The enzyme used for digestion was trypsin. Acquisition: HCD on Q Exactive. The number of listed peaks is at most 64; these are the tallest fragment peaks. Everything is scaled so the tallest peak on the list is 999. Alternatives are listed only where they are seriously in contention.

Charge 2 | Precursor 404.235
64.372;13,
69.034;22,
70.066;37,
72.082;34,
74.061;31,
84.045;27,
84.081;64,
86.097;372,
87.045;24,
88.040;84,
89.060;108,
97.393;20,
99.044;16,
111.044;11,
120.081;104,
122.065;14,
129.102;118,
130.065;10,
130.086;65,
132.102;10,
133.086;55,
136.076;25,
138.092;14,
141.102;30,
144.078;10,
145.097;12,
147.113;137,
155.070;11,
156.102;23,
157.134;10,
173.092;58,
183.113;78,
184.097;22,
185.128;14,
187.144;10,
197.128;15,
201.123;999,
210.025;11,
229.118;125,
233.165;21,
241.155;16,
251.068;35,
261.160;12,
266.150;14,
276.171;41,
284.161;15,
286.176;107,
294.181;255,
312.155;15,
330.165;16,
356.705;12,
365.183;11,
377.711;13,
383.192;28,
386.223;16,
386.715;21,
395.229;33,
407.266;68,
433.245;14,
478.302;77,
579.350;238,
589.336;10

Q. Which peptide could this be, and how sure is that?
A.
1. DLTAIFK [very likely]

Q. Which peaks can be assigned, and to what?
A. 147.113 [y1+], 294.181 [y2+], 407.266 [y3+], 478.302 [y4+], 579.350 [y5+], 229.118 [b2+], 330.165 [b3+], 129.102 [y1-H2O+], 130.086 [y1-NH3+], 276.171 [y2-H2O+], 312.155 [b3-H2O+], 383.192 [b4-H2O+], 88.040 [a1+], 201.123 [a2+], 395.229 [p-H2O++], 145.097 [internal TA-CO], 157.134 [internal AI-CO], 173.092 [internal TA], 185.128 [internal AI], 233.165 [internal IF-CO], 261.160 [internal IF], 286.176 [internal LTA], 433.245 [internal TAIF], 74.061 [T immonium], 84.081 [K-NH3 immonium], 86.097 [L/I immonium], 120.081 [F immonium]

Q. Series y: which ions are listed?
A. y1, y2, y3, y4 and y5.

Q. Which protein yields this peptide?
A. Caspase-3 (PLOB_00009154, A0ABN8QRM9), residues 139 to 145; it is shared, with other genes numbering 2.

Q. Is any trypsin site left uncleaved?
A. No, none.